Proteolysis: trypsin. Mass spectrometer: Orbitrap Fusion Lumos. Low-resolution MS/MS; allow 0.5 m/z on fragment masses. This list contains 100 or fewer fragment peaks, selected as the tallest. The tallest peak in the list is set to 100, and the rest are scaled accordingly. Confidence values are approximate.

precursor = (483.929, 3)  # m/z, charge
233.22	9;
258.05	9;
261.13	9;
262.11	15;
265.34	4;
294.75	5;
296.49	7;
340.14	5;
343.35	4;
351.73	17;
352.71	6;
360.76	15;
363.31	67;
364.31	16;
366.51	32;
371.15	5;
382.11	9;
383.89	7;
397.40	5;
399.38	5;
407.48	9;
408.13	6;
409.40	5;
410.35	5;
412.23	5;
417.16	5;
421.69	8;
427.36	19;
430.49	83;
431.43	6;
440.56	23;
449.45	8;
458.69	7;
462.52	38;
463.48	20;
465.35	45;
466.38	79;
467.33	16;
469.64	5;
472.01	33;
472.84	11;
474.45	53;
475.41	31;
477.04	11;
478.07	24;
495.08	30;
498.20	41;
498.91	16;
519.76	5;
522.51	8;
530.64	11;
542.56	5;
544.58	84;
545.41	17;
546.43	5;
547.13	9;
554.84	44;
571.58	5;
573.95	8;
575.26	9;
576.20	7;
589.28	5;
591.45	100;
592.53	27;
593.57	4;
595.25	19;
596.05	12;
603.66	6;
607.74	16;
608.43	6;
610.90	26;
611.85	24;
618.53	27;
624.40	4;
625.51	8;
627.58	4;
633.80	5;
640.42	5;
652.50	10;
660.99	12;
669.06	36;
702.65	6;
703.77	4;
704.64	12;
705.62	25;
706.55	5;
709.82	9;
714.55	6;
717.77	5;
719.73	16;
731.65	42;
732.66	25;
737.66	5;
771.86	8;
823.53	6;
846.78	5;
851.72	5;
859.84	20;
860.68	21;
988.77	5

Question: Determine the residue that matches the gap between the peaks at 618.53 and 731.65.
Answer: The two peaks differ by 113.12; this matches leucine or isoleucine (L/I), residue mass 113.08.

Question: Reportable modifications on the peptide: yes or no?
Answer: No reportable modification.

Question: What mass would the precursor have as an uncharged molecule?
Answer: It is 1448.765 Da, since (m/z − 1.00728) × 3 gives that value.

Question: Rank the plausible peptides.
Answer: KGVADFLQEVTSR [probable]

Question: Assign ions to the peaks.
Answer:
363.31 → y3
462.52 → y4
591.45 → y5
719.73 → y6
618.53 → b6
731.65 → b7
366.51 → b7²⁺
430.49 → b8²⁺
988.77 → b9
495.08 → b9²⁺
544.58 → b10²⁺
595.25 → b11²⁺
364.31 → y3 M+1
592.53 → y5 M+1
732.66 → b7 M+1

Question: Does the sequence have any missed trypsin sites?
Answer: The enzyme failed to cut after K1, giving a count of 1.